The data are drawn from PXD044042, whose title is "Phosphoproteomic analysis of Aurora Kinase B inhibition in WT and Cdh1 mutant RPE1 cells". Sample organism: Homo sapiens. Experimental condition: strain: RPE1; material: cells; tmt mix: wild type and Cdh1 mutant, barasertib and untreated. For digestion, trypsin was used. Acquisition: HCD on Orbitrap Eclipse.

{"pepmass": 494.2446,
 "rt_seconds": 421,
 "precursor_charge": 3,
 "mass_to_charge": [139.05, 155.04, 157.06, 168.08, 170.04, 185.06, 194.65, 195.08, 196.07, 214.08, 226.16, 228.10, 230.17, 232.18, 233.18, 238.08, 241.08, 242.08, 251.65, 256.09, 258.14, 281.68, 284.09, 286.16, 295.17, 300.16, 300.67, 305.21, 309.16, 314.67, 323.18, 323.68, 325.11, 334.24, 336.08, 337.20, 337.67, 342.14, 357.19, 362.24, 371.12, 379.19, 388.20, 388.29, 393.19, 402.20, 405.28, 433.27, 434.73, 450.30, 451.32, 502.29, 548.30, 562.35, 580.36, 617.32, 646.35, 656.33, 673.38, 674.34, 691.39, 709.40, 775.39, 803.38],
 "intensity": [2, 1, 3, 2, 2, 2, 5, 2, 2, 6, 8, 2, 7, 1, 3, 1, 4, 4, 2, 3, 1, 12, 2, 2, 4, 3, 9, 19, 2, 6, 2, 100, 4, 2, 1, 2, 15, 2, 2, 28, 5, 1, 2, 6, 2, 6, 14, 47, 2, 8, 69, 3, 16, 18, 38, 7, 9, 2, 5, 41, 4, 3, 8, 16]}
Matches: {"[TMTpro]-GADS[Phospho]GEEK[TMTpro]": 0.99}
Modifications: a TMTpro tag on the N-terminus, phosphorylation on S4 and a TMTpro tag on K8 | Monoisotopic mass: 1479.7103 Da | Error: +1.1 ppm | Share of listed intensity explained: 56% | Backbone bonds with an ion: 6 of 7 | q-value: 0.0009 | Protein match: Protein PBDC1 (PBDC1, Q9BVG4) | Organism: Homo sapiens
Explained peaks:
- y1, 451.32
- b2, 433.27
- b5-H3PO4, 674.34
- y2, 580.36
- b1, 362.24
- cleaved tag, 305.21
- y2-H2O, 562.35
- b6-H3PO4, 803.38
- b3, 548.30
- a2, 405.28
- y2-H2O(2+), 281.68
- y1(2+), 226.16
- b4-H3PO4, 617.32
- y3-H2O, 691.39
- y3, 709.40
- a1, 334.24